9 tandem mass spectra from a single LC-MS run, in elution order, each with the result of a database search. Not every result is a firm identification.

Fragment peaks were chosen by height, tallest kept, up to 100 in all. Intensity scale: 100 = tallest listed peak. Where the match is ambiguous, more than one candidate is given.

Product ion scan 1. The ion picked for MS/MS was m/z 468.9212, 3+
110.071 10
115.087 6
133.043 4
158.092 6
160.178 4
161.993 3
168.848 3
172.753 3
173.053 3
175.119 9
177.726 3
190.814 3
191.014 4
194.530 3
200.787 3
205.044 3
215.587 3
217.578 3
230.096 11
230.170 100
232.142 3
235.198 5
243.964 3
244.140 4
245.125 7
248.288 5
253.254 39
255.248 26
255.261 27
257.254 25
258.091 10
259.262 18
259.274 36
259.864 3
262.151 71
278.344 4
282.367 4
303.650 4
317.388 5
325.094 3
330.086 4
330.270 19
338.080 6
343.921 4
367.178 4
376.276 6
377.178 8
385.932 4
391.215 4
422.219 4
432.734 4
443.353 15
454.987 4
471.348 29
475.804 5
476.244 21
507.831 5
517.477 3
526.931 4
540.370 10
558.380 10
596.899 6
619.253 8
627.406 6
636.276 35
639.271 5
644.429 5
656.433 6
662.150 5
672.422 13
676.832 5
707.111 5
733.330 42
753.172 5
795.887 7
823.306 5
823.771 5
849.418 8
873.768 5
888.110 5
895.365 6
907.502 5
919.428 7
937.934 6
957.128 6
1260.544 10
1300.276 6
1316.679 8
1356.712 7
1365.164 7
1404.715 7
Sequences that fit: {"K(tmt)LSNPC(cam)VDSR": 0.95}
PTMs: a TMT 6/10/11-plex tag on K1 and carbamidomethylation on C6
Bonds covered: 8 of 9
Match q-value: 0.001
Stretches of unproven order: K1-L2
Interpreted peaks: imm. C(cam) at 133.043, y1-NH3 at 158.092, y1 at 175.119, whole tag at 230.170, y2-H2O at 244.140, y2-NH3 at 245.125, y2 at 262.151, a1 at 330.270, y3 at 377.178, a2 at 443.353, b2 at 471.348, y4 at 476.244, b3-H2O at 540.370, b3 at 558.380, y5-NH3 at 619.253, y5 at 636.276, a4 at 644.429, b4 at 672.422, y6 at 733.330

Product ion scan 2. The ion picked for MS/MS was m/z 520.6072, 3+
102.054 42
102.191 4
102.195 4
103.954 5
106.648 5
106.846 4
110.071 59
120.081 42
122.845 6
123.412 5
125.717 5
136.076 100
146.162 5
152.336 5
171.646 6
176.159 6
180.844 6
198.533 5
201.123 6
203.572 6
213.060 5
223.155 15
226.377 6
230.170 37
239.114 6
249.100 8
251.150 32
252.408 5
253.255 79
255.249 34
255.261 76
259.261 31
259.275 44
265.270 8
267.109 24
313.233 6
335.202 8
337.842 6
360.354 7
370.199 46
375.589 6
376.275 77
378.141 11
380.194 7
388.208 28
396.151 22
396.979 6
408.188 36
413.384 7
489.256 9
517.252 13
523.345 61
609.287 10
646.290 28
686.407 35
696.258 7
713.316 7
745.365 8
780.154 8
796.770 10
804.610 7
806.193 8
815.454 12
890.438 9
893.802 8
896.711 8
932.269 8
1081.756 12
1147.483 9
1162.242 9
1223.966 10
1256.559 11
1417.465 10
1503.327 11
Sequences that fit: {"HLHEEVEYFK(tmt)": 0.99}
PTMs: a TMT 6/10/11-plex tag on K10
Bonds covered: 8 of 9
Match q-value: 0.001
Stretches of unproven order: H1-L2
Interpreted peaks: imm. E at 102.054, imm. H at 110.071, imm. F at 120.081, imm. Y at 136.076, a2 at 223.155, whole tag at 230.170, internal-HE-CO at 239.114, internal-HE-H2O at 249.100, b2 at 251.150, internal-HE at 267.109, b3-H2O at 370.199, y1 at 376.275, internal-HEE-H2O at 378.141, internal-LHE at 380.194, b3 at 388.208, internal-HEE at 396.151, a4 at 489.256, b4 at 517.252, y2 at 523.345, b5 at 646.290, y3 at 686.407, b6 at 745.365, y4 at 815.454

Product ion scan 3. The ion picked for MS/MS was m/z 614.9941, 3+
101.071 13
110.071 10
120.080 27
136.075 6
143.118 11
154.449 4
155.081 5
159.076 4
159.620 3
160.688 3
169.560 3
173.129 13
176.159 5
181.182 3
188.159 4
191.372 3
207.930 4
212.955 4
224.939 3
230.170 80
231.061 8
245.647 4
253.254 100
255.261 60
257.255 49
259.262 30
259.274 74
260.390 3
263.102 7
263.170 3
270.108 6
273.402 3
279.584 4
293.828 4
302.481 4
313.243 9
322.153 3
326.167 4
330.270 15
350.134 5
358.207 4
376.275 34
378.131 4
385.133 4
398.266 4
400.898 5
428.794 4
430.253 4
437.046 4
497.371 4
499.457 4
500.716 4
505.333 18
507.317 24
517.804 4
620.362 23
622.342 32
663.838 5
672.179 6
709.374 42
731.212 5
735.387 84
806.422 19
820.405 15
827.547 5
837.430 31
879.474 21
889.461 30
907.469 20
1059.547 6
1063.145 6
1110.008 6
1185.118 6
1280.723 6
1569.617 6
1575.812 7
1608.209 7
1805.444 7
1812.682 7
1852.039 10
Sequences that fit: {"K(tmt)FDDATVQSDMK(tmt)": 0.99}
PTMs: a TMT 6/10/11-plex tag on K1 and a TMT 6/10/11-plex tag on K12
Bonds covered: 10 of 11
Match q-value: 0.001
Stretches of unproven order: K1-F2
Interpreted peaks: imm. Q at 101.071, imm. F at 120.080, whole tag at 230.170, y2-NH3(2+) at 245.647, a1 at 330.270, y1 at 376.275, internal-FDD at 378.131, b2 at 505.333, y2 at 507.317, b3 at 620.362, y3 at 622.342, y4 at 709.374, b4 at 735.387, b5 at 806.422, y5-NH3 at 820.405, y5 at 837.430, a6 at 879.474, b6-H2O at 889.461, b6 at 907.469

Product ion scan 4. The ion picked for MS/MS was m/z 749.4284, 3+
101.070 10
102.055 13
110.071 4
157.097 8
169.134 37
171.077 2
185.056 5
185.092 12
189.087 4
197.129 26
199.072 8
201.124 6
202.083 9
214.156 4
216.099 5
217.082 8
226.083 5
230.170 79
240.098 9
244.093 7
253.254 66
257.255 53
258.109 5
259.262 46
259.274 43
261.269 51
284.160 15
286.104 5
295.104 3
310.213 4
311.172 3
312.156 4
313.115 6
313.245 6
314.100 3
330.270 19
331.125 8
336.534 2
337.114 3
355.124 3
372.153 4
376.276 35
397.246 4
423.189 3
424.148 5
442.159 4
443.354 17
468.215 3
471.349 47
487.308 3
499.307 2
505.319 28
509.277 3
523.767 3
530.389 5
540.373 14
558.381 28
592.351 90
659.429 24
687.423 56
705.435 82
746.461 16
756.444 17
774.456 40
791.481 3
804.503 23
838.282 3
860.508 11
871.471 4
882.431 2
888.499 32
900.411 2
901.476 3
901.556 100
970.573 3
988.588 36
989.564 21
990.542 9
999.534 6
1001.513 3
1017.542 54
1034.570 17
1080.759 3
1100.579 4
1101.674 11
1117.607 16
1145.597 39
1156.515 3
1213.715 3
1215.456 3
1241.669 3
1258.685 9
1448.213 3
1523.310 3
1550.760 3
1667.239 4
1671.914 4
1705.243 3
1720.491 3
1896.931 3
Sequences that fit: {"K(tmt)LSESNEQISPVLSEK(tmt)": 0.99}
PTMs: a TMT 6/10/11-plex tag on K1 and a TMT 6/10/11-plex tag on K16
Bonds covered: 14 of 15
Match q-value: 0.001
Stretches of unproven order: K1-L2
Interpreted peaks: imm. Q at 101.070, imm. E at 102.055, internal-SP-CO at 157.097, internal-PV-CO at 169.134, internal-SP at 185.092, internal-SE-CO at 189.087, internal-PV at 197.129, internal-SE-H2O at 199.072, internal-LS at 201.124, internal-SN at 202.083, internal-NE-CO at 216.099, internal-SE at 217.082, internal-NE-H2O at 226.083, whole tag at 230.170, internal-EQ-H2O at 240.098, internal-NE at 244.093, internal-EQ at 258.109, internal-SPV at 284.160, internal-PVL at 310.213, internal-ESN-H2O at 313.115, a1 at 330.270, internal-ESN at 331.125, internal-NEQ at 372.153, y1 at 376.276, internal-ISPV at 397.246, a2 at 443.354, b2 at 471.349, y2-H2O at 487.308, y2 at 505.319, b7(2+) at 509.277, a3 at 530.389, b3-H2O at 540.373, b3 at 558.381, y3 at 592.351, a4 at 659.429, b4 at 687.423, y4 at 705.435, a5 at 746.461, b5-H2O at 756.444, b5 at 774.456, y5 at 804.503, a6 at 860.508, b6 at 888.499, y6 at 901.556, y7-H2O at 970.573, y7 at 988.588, b7-H2O at 999.534, b7 at 1017.542, y8 at 1101.674, a8 at 1117.607, b8 at 1145.597, b9-NH3 at 1241.669, b9 at 1258.685

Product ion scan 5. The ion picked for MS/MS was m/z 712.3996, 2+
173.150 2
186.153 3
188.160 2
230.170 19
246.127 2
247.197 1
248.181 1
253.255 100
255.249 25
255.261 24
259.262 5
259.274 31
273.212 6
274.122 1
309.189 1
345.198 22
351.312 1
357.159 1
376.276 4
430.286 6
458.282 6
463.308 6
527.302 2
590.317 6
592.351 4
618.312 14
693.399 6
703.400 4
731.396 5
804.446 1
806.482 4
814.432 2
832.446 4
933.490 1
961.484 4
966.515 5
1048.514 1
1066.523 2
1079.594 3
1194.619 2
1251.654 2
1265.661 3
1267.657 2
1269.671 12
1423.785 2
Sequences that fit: {"(tmt)-DIC(cam)LTESK(tmt)": 0.50, "(tmt)-DLC(cam)LTESK(tmt)": 0.50}
Interpreted peaks (top candidate): whole tag at 230.170, b1 at 345.198, y1 at 376.276, a2 at 430.286, b2 at 458.282, y2 at 463.308, a3 at 590.317, y3 at 592.351, b3 at 618.312, y4 at 693.399, a4 at 703.400, b4 at 731.396, a5 at 804.446, y5 at 806.482, b5-H2O at 814.432, b5 at 832.446, a6 at 933.490, b6 at 961.484, y6 at 966.515, b7 at 1048.514, y7 at 1079.594, prec at 1423.785

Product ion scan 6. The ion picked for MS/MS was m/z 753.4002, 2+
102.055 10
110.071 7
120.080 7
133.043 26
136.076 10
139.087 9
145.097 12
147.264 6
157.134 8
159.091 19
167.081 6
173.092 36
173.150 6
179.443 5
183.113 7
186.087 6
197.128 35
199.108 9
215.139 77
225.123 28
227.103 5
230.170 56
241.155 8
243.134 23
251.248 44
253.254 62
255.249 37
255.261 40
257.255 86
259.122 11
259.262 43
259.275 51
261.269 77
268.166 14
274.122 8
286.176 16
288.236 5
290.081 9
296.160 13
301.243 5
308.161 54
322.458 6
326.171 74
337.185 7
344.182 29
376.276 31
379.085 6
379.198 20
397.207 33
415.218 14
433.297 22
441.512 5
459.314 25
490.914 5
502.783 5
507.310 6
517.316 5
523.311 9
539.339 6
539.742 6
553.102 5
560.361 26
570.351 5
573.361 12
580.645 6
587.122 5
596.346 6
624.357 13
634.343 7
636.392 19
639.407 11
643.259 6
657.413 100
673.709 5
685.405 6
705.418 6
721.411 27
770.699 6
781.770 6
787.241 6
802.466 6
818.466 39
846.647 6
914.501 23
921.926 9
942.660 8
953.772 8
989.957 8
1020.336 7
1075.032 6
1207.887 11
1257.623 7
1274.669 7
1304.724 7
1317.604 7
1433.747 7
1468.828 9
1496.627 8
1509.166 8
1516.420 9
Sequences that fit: {"EITALC(cam)PPTM(ox)K(tmt)": 0.99}
PTMs: carbamidomethylation on C6, oxidation on M10 and a TMT 6/10/11-plex tag on K11
Bonds covered: 8 of 10
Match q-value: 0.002
Stretches of unproven order: E1-I2, L5-C6
Interpreted peaks: a1 at 102.055, imm. C(cam) at 133.043, a2 at 215.139, b2-H2O at 225.123, whole tag at 230.170, b2 at 243.134, internal-ITA-H2O at 268.166, internal-ITA at 286.176, internal-PPT at 296.160, b3-H2O at 326.171, b3 at 344.182, y1 at 376.276, b4-H2O at 397.207, b4 at 415.218, y2-CH4SO at 459.314, y2 at 523.311, y3-CH4SO at 560.361, y3 at 624.357, y4-CH4SO at 657.413, y4 at 721.411, y5 at 818.466, y6-CH4SO at 914.501

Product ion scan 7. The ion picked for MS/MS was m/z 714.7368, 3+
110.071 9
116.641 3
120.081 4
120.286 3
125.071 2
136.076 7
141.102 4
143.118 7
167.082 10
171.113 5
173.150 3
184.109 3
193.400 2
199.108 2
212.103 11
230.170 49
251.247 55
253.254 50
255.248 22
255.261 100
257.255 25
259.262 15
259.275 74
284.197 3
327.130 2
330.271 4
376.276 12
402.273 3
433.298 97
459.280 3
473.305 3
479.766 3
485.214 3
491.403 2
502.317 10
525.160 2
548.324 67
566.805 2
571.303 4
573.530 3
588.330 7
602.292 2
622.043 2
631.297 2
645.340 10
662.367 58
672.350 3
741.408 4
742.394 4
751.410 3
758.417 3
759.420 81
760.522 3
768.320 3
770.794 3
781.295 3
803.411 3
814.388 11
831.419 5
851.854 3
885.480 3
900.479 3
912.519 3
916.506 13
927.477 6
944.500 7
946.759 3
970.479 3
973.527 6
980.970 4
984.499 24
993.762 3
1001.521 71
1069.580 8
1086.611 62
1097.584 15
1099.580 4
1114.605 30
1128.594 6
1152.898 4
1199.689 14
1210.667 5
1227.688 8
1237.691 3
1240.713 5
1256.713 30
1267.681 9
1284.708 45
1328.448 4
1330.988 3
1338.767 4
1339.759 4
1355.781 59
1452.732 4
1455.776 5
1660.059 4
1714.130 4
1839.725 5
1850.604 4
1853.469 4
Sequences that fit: {"(tmt)-SRDEGGIGILGVPNN(deam)GK(tmt)": 0.99}
PTMs: a TMT 6/10/11-plex tag on the N-terminus, deamidation on N15 and a TMT 6/10/11-plex tag on K17
Bonds covered: 13 of 16
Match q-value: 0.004
Stretches of unproven order: S1-R2, E4-G6
Interpreted peaks: internal-GI-CO at 143.118, internal-GI at 171.113, internal-PN-CO at 184.109, internal-PN at 212.103, whole tag at 230.170, internal-IGI at 284.197, internal-PNN(deam) at 327.130, y1 at 376.276, y2 at 433.298, b2 at 473.305, y3 at 548.324, b3-NH3 at 571.303, b3 at 588.330, y4-NH3 at 645.340, y4 at 662.367, y5-NH3 at 742.394, y5 at 759.420, b6-NH3 at 814.388, b6 at 831.419, a7 at 916.506, b7-NH3 at 927.477, b7 at 944.500, a8 at 973.527, b8-NH3 at 984.499, b8 at 1001.521, a9 at 1086.611, b9-NH3 at 1097.584, b9 at 1114.605, a10 at 1199.689, b10-NH3 at 1210.667, b10 at 1227.688, a11 at 1256.713, b11-NH3 at 1267.681, b11 at 1284.708

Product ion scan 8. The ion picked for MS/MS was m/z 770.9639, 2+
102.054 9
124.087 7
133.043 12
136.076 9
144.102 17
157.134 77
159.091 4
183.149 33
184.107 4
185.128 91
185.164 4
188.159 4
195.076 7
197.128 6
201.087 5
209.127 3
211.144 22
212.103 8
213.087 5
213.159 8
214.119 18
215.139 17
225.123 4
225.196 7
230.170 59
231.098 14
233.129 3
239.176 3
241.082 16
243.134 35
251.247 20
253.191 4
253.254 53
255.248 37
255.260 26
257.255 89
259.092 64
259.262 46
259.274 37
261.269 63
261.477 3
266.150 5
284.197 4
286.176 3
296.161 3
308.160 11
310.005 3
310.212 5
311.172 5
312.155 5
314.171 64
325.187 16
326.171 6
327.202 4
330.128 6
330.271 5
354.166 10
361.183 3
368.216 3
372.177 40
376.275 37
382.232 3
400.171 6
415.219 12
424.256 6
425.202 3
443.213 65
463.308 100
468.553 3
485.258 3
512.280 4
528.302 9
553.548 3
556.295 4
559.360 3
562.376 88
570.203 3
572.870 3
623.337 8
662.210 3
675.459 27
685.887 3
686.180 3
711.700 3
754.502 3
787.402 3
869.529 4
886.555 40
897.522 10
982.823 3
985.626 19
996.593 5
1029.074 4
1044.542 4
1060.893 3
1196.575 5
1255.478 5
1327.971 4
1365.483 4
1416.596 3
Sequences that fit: {"ALEEIVNPIVSK(tmt)": 0.99}
PTMs: a TMT 6/10/11-plex tag on K12
Bonds covered: 9 of 11
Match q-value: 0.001
Stretches of unproven order: A1-L2, N7-P8
Interpreted peaks: imm. E at 102.054, a2 at 157.134, b2 at 185.128, whole tag at 230.170, a3 at 286.176, b3-H2O at 296.161, internal-PIV at 310.212, internal-VNP at 311.172, b3 at 314.171, internal-NPI at 325.187, internal-IVN at 327.202, internal-LEE-H2O at 354.166, internal-LEE at 372.177, y1 at 376.275, a4 at 415.219, internal-IVNP at 424.256, b4-H2O at 425.202, b4 at 443.213, y2 at 463.308, internal-LEEI at 485.258, a5 at 528.302, b5 at 556.295, y3 at 562.376, y4 at 675.459, y5-H2O at 754.502, y6-NH3 at 869.529, y6 at 886.555, y7 at 985.626

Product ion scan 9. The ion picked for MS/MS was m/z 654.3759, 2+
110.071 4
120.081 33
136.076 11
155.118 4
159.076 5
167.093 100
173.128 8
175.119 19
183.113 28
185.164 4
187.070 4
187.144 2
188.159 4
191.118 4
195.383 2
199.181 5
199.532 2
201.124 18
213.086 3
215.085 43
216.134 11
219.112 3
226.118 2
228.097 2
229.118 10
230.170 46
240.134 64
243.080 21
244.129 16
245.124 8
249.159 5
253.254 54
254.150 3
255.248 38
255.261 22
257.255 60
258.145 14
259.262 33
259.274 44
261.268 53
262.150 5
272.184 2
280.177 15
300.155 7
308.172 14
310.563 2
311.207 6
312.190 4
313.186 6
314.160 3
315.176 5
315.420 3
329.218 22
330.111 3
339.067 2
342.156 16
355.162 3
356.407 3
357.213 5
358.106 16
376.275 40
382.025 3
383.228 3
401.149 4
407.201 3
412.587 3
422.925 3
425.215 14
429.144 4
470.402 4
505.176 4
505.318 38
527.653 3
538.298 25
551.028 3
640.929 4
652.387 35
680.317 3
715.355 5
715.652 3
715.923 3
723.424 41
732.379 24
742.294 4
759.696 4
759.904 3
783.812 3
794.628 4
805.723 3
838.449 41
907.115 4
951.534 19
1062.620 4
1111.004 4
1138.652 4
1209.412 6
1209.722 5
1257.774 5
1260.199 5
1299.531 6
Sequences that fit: {"LSGVLDAFEK(tmt)": 0.99}
PTMs: a TMT 6/10/11-plex tag on K10
Bonds covered: 8 of 9
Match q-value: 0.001
Stretches of unproven order: L1-S2
Interpreted peaks: imm. F at 120.081, a2 at 173.128, b2-H2O at 183.113, b2 at 201.124, internal-SGV-H2O at 226.118, whole tag at 230.170, b3-H2O at 240.134, internal-SGV at 244.129, b3 at 258.145, internal-LDA at 300.155, a4 at 329.218, b4 at 357.213, y1 at 376.275, y2 at 505.318, y3 at 652.387, y4 at 723.424, y5 at 838.449, y6 at 951.534

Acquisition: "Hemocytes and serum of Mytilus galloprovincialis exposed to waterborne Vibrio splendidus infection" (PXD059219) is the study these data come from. Origin (species): Mytilus galloprovincialis. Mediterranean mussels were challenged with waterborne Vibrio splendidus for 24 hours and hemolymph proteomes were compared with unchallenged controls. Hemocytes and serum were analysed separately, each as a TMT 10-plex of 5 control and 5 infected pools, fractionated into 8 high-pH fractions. Sample details: run type: fraction series; material: hemocytes; tmt mix: 5 control and 5 Vibrio splendidus infected pools; fraction: high pH fraction 4. Proteolysis was carried out with trypsin. Spectrometer: LTQ Orbitrap Elite.